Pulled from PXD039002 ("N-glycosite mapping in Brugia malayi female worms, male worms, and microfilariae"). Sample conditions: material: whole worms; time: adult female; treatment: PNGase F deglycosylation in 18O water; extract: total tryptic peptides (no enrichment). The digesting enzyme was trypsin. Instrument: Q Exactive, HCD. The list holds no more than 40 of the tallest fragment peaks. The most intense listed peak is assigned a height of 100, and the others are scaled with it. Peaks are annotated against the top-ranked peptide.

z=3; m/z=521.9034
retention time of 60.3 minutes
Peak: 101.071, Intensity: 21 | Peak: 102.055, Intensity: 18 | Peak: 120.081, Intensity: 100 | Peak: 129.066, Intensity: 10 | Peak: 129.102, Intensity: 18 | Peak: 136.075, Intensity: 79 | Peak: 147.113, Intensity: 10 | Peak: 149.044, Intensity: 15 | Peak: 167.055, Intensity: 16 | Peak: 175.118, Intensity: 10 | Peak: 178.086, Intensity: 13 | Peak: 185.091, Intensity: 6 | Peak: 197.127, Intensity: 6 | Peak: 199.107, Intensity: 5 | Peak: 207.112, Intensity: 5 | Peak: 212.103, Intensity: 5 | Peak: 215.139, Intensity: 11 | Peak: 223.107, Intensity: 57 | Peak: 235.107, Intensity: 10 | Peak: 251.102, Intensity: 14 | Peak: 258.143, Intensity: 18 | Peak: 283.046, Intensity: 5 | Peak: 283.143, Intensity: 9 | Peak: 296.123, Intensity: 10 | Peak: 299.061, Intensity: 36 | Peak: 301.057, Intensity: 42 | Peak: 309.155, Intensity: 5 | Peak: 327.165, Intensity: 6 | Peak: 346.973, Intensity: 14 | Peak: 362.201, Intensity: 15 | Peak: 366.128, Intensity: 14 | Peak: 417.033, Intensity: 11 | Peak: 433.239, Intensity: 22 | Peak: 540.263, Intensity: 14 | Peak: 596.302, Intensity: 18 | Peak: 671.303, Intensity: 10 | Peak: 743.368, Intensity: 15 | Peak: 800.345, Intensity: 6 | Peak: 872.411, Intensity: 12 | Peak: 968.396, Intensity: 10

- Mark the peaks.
  101.071  imm(Q)
102.055  imm(E)
120.081  imm(F)
129.102  y_1-H2O
136.075  imm(Y)
147.113  y_1
199.107  internal PT
207.112  internal YA-CO
223.107  a_2
235.107  internal YA
251.102  b_2
258.143  y_2-NH3
309.155  internal PTQ-H2O
327.165  internal PTQ
362.201  y_3
366.128  b_3
433.239  y_4
596.302  y_5
743.368  y_6
872.411  y_7
968.396  b_8

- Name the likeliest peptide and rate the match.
  SYDPTQEFYASQK
Est. probability: 0.99
Other contenders: none